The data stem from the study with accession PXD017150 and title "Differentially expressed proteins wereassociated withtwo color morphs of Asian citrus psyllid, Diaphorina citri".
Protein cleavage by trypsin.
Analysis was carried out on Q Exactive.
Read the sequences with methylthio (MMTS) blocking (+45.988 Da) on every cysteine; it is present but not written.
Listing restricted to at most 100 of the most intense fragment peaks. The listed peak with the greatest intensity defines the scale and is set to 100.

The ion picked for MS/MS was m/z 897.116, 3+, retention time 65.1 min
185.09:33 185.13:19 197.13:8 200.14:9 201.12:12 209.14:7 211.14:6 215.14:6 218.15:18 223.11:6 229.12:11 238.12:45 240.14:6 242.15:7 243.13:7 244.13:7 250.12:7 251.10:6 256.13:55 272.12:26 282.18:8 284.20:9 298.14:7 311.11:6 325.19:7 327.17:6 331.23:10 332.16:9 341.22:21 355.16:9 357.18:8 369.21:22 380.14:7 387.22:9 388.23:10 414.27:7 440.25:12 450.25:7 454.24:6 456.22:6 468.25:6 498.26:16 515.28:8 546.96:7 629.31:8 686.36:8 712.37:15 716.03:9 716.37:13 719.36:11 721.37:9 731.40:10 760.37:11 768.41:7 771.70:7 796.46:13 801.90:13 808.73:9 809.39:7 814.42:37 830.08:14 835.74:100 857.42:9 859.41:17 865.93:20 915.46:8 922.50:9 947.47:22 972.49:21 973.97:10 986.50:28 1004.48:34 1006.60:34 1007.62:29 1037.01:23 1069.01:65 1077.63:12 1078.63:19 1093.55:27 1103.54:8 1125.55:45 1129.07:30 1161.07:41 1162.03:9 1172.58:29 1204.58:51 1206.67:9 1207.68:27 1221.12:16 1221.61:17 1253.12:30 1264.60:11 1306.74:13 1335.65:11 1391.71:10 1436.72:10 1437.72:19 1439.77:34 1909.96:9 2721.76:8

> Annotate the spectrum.
ion	m/z
y2	218.15
y3	331.23
y8	986.50
y10^2	629.31
y13^2	801.90
y14^2	865.93
y15^2	947.47
y16^2	1004.48
y17^2	1069.01
y18^2	1125.55
y19^2	1161.07
y20^2	1204.58
y21^2	1253.12
y21^3	835.74
b2	185.13
b3	282.18
b4	369.21
b5	440.25
y2-18	200.14
y2-17	201.12
y4-64	414.27
y8-64	922.50
y14-17^2	857.42
y15-64^2	915.46
y16-64^2	972.49
y17-64^2	1037.01
y18-64^2	1093.55
y19-64^2	1129.07
a4	341.22
APS-18 internal	238.12
APS internal	256.13
APSA internal	327.17
M(+15.99)IA internal	332.16
LEN internal	357.18
PSALE internal	498.26

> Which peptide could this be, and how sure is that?
LAPSALENYQTMLRDPTFYM(+15.99)IAK (good); alternatively LAPSALENYQTMLRDP(+15.99)TFYMIAK (speculative)
Too few site-determining ions to place the modification firmly.